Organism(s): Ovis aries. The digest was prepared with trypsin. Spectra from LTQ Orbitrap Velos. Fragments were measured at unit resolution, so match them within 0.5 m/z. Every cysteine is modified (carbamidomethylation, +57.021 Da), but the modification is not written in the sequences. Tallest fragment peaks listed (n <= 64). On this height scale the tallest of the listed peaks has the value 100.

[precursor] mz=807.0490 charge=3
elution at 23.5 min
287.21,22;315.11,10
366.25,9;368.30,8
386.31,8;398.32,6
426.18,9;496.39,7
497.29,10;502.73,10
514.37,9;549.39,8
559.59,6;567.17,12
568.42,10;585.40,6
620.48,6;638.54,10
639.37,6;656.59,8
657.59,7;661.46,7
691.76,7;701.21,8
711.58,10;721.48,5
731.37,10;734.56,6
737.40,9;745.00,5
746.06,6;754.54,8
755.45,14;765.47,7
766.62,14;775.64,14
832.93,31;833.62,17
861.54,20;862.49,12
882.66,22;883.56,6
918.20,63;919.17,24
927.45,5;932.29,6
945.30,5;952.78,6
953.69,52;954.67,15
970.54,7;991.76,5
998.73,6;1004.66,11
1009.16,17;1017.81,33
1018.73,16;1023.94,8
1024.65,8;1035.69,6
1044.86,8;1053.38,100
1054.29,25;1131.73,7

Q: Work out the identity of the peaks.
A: y5 = 620.48; y9 = 1004.66; y9^2 = 502.73; y13^2 = 711.58; y14^2 +Q = 775.64; y15^2 +D = 832.93; y16^2 +V = 882.66; y17^2 +A = 918.20; y18^2 +A = 953.69; y19^2 +Q = 1017.81; y20^2 +A = 1053.38; y22^3 +GV = 754.54; b4 = 315.11; b5 +A = 386.31; b6 +Q = 514.37; b7 +A = 585.40; b9 +AV = 755.45; y14-H2O^2 = 766.62; b5-H2O = 368.30; b6-H2O = 496.39; b6-NH3 = 497.29; b9-H2O = 737.40; a4 = 287.21; a11 = 970.54

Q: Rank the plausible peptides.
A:
* ASGVAQAAVDQSDSQPSEASTREK	99%

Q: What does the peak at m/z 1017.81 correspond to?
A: The ion at m/z 1017.81 is y19^2, corresponding to the last 19 residues (QAAVDQSDSQPSEASTREK), charge 2+.

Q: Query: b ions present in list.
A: b4, b5, b6, b7 and b9.